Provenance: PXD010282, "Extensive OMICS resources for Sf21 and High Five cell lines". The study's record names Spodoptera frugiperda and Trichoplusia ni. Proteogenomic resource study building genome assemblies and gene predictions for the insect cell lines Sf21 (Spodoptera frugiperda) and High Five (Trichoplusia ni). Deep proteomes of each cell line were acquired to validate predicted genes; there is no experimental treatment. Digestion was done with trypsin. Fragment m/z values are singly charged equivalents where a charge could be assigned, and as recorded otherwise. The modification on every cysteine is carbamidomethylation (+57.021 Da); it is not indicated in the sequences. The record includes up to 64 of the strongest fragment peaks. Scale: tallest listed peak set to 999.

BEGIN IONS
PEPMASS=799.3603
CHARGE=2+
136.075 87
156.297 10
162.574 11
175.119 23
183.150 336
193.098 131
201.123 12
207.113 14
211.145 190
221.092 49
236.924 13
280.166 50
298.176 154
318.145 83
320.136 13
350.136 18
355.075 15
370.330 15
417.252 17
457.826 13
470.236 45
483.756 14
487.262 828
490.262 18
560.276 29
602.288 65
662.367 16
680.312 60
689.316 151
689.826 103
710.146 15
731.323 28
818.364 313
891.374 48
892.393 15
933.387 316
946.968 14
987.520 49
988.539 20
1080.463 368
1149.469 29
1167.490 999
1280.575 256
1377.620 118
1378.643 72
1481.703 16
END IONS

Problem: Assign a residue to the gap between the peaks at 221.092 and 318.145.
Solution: The separation is 97.053, consistent with proline (P) at residue mass 97.053.

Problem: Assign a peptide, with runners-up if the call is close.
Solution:
1. GYPLSFDSEDPNTR, probability 99%

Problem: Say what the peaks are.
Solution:
1167.490  y10
487.262  y4
1080.463  y9
183.150  int. PL-CO
933.387  y8
818.364  y7
1280.575  y11
211.145  int. PL
298.176  int. PLS
689.316  y12^2+
193.098  a2
1377.620  y12
136.075  Imm-Y
318.145  b3
602.288  y5
680.312  y12-H2O^2+
280.166  int. PLS-H2O
221.092  b2
470.236  y4-NH3
1149.469  y10-H2O
731.323  y6
175.119  y1
350.136  int. SFD
201.123  int. LS

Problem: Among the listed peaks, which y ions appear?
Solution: y1, y4, y5, y6, y7, y8, y9, y10, y11 and y12.